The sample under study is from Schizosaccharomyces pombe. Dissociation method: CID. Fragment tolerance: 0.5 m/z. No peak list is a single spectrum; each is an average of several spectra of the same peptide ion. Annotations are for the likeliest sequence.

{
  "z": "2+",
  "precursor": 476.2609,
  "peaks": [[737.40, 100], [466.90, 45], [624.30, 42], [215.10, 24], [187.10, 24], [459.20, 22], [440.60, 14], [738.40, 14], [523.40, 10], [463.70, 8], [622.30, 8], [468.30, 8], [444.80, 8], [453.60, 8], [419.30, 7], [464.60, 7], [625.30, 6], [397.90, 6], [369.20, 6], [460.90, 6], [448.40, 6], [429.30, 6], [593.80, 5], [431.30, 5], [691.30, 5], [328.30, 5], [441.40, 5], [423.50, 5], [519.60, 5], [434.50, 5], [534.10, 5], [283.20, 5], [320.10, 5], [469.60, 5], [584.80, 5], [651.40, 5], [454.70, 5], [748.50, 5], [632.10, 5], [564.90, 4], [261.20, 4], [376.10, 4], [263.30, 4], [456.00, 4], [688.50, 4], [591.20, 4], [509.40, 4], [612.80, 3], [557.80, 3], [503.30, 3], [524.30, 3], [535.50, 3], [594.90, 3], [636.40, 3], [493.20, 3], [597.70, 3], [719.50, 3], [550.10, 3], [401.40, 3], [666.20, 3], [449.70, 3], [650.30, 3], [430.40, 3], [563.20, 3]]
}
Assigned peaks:
- y2 +NK, 261.20
- y3 +D, 376.10
- y4 +F, 523.40
- y5 +T, 624.30
- y6 +I, 737.40
- b2 +TL, 215.10
- b3 +I, 328.30
- b4 +T, 429.30
- b6 +FD, 691.30
- a2, 187.10
- parent-H2O++, 466.90
- y4 isotope, 524.30
- y5 isotope, 625.30
- y6 isotope, 738.40
Sequences that fit:
* TLITFDNK [confident]
Modified residues: none | Calculated monoisotopic mass: 950.5073 Da | Intensity explained: 53% | Backbone bonds with an ion: 5 of 7 | Taxon: Schizosaccharomyces pombe